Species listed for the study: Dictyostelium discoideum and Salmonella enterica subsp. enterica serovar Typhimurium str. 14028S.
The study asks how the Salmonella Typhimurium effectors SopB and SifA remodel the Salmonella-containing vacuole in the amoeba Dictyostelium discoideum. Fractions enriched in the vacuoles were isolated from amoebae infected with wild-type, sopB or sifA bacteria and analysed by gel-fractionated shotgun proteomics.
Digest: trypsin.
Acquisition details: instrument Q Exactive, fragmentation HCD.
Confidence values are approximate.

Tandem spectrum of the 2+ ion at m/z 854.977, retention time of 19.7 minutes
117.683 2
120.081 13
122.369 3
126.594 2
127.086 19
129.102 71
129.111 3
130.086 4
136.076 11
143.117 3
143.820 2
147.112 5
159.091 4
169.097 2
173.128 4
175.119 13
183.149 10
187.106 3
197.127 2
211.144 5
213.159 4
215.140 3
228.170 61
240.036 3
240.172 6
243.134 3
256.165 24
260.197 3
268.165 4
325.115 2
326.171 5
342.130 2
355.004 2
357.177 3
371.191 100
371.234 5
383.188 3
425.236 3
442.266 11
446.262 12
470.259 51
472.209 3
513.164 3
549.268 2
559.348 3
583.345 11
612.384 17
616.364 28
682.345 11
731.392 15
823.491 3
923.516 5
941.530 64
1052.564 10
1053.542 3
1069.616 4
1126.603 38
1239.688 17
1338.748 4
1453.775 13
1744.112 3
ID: (cam)-VVDVLGQPIDGLGELK 70%
Fragment assignments:
147.112  y1
260.197  y2
446.262  y4
559.348  y5
616.364  y6
731.392  y7
941.530  y9
1126.603  y11
1239.688  y12
1338.748  y13
1453.775  y14
256.165  b2
371.191  b3
470.259  b4
583.345  b5
130.086  y1-NH3
371.234  y3-H2O
923.516  y9-H2O
1052.564  y10-NH3
129.102  a1
228.170  a2
442.266  a4
183.149  internal PI-CO
211.144  internal PI
213.159  internal VL
215.140  internal EL-CO
243.134  internal EL
326.171  internal PID
357.177  internal GLGE
383.188  internal PIDG